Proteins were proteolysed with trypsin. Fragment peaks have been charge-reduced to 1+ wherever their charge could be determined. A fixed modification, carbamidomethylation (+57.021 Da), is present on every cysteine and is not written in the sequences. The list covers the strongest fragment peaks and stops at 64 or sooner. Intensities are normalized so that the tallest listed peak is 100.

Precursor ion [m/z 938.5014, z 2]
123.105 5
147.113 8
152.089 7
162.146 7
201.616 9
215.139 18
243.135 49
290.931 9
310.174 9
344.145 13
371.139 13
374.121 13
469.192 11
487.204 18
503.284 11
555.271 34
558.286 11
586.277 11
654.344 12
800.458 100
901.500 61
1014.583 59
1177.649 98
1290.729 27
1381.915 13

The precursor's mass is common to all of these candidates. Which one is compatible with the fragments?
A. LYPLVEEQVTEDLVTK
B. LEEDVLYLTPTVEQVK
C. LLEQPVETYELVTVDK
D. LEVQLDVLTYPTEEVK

Option B. Matched b and y fragment ions: 1 for A, 10 for B, 1 for C and 2 for D.

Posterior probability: 0.99
Peak assignments: y1 (147.11), y4 (503.28), y7 (800.46), y8 (901.50), y9 (1014.58), y10 (1177.65), y11 (1290.73), b2 (243.14), b4 (487.20), b5 (586.28), b4-H2O (469.19), a2 (215.14), int EDV (344.15), int EED (374.12), int PTVEQV (654.34)